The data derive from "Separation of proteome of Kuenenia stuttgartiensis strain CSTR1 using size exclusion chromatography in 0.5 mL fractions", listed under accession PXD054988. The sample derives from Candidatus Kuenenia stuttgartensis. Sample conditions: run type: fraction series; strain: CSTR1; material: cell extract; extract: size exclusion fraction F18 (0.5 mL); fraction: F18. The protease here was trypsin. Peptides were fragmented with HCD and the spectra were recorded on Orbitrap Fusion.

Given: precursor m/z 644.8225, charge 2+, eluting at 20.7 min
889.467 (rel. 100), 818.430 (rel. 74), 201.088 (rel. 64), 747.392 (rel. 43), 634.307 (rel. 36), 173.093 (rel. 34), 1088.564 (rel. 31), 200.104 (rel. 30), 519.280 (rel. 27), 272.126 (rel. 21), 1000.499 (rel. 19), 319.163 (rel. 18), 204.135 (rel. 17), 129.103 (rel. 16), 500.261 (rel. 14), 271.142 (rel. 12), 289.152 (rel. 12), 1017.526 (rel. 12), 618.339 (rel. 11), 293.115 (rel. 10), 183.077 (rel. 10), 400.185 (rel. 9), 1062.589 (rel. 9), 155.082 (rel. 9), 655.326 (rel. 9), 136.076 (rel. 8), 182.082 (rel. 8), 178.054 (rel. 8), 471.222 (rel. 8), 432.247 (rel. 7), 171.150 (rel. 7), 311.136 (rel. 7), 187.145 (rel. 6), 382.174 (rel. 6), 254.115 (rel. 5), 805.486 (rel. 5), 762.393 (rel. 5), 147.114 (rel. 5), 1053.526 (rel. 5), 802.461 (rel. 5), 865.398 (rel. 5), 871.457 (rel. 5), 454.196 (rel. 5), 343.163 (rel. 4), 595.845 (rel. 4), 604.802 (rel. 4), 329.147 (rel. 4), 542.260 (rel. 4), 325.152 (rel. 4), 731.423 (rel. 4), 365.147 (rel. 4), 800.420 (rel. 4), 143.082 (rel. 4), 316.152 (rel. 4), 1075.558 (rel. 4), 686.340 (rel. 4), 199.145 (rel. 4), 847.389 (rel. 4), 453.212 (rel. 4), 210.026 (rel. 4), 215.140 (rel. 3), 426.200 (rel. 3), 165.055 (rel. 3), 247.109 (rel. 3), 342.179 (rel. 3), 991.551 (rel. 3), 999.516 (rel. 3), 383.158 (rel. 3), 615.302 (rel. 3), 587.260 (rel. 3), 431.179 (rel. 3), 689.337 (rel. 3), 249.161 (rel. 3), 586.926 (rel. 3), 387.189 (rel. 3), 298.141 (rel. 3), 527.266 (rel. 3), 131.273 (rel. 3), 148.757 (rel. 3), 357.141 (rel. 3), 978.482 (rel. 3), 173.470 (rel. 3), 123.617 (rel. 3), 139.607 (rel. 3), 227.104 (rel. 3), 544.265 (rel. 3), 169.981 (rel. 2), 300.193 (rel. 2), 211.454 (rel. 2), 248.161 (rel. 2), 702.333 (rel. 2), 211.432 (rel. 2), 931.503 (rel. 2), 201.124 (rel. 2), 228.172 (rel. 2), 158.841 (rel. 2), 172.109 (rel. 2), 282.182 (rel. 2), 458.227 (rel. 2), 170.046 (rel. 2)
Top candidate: AEAQAALDSLN[+0.9840]GK (confidence 99%)
Monoisotopic mass: 1287.6307 Da | Mass error: -0.2 ppm | Explained intensity: 73% | Neutral mass: 1287.630 Da | Residues the ladder does not order: A1-E2
Peak identities: 129.10 y1-18; 143.08 internal-AA; 147.11 y1; 172.11 internal-AQ-28; 173.09 a2; 183.08 b2-18; 200.10 internal-AQ; 201.09 b2; 201.12 internal-SL; 204.14 y2; 254.12 b3-18; 271.14 internal-AQA; 272.13 b3; 298.14 internal-LDS-18; 311.14 internal-EAQ-18; 316.15 internal-LDS; 319.16 y3; 329.15 internal-EAQ; 342.18 internal-AQAA; 382.17 b4-18; 383.16 b4-17; 387.19 internal-ALDS; 400.19 b4; 431.18 internal-DSLN[+0.9840]; 432.25 y4; 453.21 b5-18; 454.20 b5-17; 471.22 b5; 500.26 y10-18^2; 519.28 y5; 542.26 b6; 634.31 y6; 747.39 y7; 800.42 y8-18; 818.43 y8; 871.46 y9-18; 889.47 y9; 999.52 y10-18; 1000.50 y10-17; 1017.53 y10; 1088.56 y11